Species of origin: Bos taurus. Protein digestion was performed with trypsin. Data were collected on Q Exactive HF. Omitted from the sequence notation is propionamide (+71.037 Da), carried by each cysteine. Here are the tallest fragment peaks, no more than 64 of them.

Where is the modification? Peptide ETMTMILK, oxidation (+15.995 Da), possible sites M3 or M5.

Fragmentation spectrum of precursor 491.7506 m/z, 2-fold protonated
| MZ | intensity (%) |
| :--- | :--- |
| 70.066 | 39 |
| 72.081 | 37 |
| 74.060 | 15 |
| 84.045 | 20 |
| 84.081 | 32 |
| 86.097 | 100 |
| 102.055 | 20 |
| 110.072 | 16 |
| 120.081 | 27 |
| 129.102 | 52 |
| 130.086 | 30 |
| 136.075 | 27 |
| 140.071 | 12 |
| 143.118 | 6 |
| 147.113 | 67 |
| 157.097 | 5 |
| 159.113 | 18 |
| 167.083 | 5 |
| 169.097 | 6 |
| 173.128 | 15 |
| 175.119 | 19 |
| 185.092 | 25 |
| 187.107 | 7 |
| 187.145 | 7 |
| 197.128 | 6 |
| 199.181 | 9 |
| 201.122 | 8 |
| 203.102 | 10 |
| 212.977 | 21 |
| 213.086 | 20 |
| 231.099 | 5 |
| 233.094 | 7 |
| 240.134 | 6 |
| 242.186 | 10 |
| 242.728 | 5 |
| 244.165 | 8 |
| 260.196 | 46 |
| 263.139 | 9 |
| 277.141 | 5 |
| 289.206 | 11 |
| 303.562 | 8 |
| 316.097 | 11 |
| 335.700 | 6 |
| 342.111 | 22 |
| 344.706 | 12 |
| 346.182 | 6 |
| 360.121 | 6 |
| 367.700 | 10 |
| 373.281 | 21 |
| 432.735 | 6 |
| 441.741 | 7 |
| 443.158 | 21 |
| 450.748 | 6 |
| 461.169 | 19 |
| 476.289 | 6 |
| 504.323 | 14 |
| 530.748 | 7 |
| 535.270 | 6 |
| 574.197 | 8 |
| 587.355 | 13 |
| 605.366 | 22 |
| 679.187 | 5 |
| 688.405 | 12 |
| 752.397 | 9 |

When tested against y_4 at 504.323 and y_5 at 605.366, the placement at M3 holds and the placement at M5 does not. So it is M3: ETM[+15.9949]TMILK.

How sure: confident
Peak assignments: imm L/I = 86.097; y_1 = 147.113; y_1-H2O = 129.102; y_2 = 260.196; imm K-NH3 = 84.081; y_1-NH3 = 130.086; y_5 = 605.366; y_3 = 373.281; imm E-H2O = 84.045; b_2-H2O = 213.086; a_1 = 102.055; b_4-H2O = 461.169; imm T = 74.060; y_4 = 504.323; y_5-H2O = 587.355; y_6-CH4SO = 688.405; y_2-H2O = 242.186; a_2 = 203.102; y_6-H2O²⁺ = 367.700; y_6 = 752.397; int TMI = 346.182; b_3-H2O = 360.121; b_2 = 231.099